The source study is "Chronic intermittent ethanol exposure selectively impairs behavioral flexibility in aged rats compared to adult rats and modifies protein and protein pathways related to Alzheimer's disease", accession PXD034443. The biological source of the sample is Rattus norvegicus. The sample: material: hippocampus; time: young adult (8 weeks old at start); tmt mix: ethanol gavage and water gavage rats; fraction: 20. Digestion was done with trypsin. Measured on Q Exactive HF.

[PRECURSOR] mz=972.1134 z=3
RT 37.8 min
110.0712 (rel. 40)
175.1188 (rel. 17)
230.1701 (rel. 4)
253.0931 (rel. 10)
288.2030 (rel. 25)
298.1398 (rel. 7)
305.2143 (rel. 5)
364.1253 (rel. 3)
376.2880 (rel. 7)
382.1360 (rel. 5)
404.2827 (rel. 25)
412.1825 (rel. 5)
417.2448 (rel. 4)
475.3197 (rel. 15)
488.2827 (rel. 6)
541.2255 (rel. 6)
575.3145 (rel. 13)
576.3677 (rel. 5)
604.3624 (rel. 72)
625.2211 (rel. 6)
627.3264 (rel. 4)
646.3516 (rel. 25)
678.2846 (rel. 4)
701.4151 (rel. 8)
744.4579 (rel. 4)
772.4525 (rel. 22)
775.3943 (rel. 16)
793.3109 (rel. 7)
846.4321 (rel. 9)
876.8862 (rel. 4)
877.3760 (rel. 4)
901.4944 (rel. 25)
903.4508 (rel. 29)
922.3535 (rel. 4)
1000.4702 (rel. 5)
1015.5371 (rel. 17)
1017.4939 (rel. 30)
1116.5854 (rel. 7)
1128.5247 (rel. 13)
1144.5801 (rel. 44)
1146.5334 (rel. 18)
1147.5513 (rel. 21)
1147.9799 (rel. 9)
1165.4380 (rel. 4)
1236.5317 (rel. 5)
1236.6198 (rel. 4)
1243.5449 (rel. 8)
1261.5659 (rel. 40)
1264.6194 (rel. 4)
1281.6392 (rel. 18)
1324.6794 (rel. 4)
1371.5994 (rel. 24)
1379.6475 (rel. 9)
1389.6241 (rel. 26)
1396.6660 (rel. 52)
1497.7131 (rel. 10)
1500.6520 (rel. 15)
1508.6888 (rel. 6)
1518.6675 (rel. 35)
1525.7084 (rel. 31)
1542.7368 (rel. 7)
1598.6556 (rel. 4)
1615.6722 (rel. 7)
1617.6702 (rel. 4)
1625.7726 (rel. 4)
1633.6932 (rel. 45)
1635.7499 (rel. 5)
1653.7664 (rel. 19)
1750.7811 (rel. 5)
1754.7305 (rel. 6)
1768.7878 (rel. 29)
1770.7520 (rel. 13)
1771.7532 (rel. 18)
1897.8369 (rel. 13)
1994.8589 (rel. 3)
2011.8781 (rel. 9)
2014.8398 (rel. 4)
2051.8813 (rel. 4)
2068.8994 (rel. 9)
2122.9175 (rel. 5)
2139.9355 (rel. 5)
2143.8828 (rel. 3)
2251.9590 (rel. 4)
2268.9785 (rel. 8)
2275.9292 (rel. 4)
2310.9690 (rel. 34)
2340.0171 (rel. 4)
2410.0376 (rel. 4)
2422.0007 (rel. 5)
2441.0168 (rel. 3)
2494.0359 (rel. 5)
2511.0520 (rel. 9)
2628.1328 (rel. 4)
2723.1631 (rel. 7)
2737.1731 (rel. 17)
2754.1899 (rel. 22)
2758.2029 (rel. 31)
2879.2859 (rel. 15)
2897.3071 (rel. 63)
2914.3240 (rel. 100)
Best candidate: [+304.2071]-VAEPAENEHDEQDENGAEASAELR
Estimated confidence: very strong
Modified residues: a TMTpro tag on the N-terminus; Molecular formula: C112[13C]7H185N33[15N]2O50; Monoisotopic mass: 2913.3185 Da; Share of listed intensity explained: 79%; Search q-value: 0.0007; From protein: Moesin (Msn, O35763); Location: 472-495; Observed mass: 2913.318 Da; Specificity: one end was not made by the enzyme; Order not shown by the fragments: none
Identified fragments: precursor (2914.3240), b(3) (604.3624), b(10) (1396.6660), y(15) (1633.6932), b(8) (1144.5801), immonium H (110.0712), y(12) (1261.5659), y(14) (1518.6675), y(21) (2310.9690), b(11) (1525.7084), y(10) (1017.4939), y(9) (903.4508), b(13) (1768.7878), y(13) (1389.6241), b(6) (901.4944), y(6) (646.3516), b(1) (404.2827), y(2) (288.2030), b(5) (772.4525), b(12) (1653.7664), y(16) M+1 (1771.7532), y(11) (1146.5334), b(9) (1281.6392), y(1) (175.1188), b(7) (1015.5371), y(7) (775.3943), b(2) (475.3197), y(14)-H2O (1500.6520), b(14) (1897.8369), y(11)-H2O (1128.5247), y(16) (1770.7520), y(5) (575.3145), internal HD (253.0931), a(11) (1497.7131), b(10)-NH3 (1379.6475), y(23) (2511.0520), b(16) (2068.8994), y(8) (846.4321), b(15) (2011.8781), y(12)-H2O (1243.5449), b(18) (2268.9785), b(4) (701.4151), a(8) (1116.5854), y(15)-H2O (1615.6722), internal AEP (298.1398), a(1) (376.2880), y(4) (488.2827), internal PAENE (541.2255), b(11)-NH3 (1508.6888), b(17) (2139.9355), tag ion (305.2143), y(22)-H2O (2422.0007), a(3) (576.3677), y(10)-NH3 (1000.4702), y(23)-NH3 (2494.0359), b(13)-H2O (1750.7811), internal EHD (382.1360), b(12)-H2O (1635.7499), internal PAEN (412.1825), b(17)-NH3 (2122.9175), y(3) (417.2448), a(12) (1625.7726), b(16)-NH3 (2051.8813), internal PAENEH (678.2846), b(18)-NH3 (2251.9590), b(19) (2340.0171), b(20)-NH3 (2410.0376), b(9)-NH3 (1264.6194), a(5) (744.4579), internal EHD-H2O (364.1253), b(15)-NH3 (1994.8589)